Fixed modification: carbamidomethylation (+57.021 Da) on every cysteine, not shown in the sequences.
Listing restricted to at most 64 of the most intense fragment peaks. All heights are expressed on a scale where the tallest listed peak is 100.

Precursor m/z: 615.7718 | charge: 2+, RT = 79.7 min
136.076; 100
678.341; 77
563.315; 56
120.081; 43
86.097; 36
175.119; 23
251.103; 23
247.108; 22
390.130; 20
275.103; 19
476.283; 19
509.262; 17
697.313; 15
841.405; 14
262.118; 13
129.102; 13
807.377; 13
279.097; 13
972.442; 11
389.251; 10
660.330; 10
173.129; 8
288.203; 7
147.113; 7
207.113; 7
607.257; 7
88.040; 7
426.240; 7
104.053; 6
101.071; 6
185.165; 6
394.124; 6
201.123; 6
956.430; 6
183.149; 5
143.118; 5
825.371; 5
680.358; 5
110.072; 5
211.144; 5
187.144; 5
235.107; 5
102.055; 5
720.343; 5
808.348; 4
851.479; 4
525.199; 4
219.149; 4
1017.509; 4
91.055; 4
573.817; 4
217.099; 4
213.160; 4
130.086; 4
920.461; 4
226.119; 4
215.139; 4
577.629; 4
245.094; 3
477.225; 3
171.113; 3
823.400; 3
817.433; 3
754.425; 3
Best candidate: (-17.03)-QYDYDSSTIR
Confidence in the match: confident, 99%
Mods: cyclisation to pyroglutamate on the N-terminus
Error: +7.3 ppm
Cleavages seen: 8 of 9
Protein: Protein Niban 1 (NIBAN1, Q9BZQ8)
Protein positions: 483-492
Taxon: Homo sapiens
Order taken from the database: Q1-Y2
Ions assigned:
86.097 immonium L/I
88.040 immonium D
101.071 immonium Q
136.076 immonium Y
175.119 y1
187.144 int(TI-28)
215.139 int(TI)
247.108 a2
251.103 int(YD-28)
275.103 b2
279.097 int(YD)
288.203 y2
389.251 y3
390.130 b3
394.124 int(DYD)
476.283 y4
563.315 y5
607.257 p-17^2
660.330 y6-18
678.341 y6
823.400 y7-18
841.405 y7
956.430 y8

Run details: In terms of species, the sample is from Homo sapiens. Conditions of this sample: material: glioblastoma cell line cells. Fragmentation type: HCD.